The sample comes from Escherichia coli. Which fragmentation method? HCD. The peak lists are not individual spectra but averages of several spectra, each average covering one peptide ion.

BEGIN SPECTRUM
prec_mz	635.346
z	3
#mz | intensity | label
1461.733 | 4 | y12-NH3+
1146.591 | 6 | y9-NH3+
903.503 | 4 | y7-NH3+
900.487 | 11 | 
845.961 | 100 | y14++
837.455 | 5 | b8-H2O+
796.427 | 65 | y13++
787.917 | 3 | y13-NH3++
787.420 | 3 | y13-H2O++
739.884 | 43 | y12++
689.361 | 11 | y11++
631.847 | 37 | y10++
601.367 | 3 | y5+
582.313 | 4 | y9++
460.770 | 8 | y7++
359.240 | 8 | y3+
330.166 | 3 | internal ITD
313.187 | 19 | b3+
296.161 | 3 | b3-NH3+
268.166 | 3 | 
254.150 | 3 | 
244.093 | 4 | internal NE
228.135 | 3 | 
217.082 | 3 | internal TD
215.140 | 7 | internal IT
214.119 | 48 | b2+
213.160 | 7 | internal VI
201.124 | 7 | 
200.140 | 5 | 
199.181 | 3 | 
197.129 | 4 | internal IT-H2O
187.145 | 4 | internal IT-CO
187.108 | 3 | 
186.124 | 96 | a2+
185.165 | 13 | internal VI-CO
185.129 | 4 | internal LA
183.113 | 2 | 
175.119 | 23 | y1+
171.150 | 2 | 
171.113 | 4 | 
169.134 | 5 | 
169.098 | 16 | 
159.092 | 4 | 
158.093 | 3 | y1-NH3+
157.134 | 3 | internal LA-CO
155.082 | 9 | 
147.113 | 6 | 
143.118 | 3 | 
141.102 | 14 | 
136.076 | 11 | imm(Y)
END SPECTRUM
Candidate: NVVITDVNEYRLELAR (confidence 99%)
Mods: none
Chemical formula: C83H138N24O27
Calculated mass: 1903.0163 Da
Cleavages seen: 10 of 15
Taxon: Escherichia coli
Order taken from the database: N1-V2, N8-E9, Y10-R11, L12-E13, L14-A15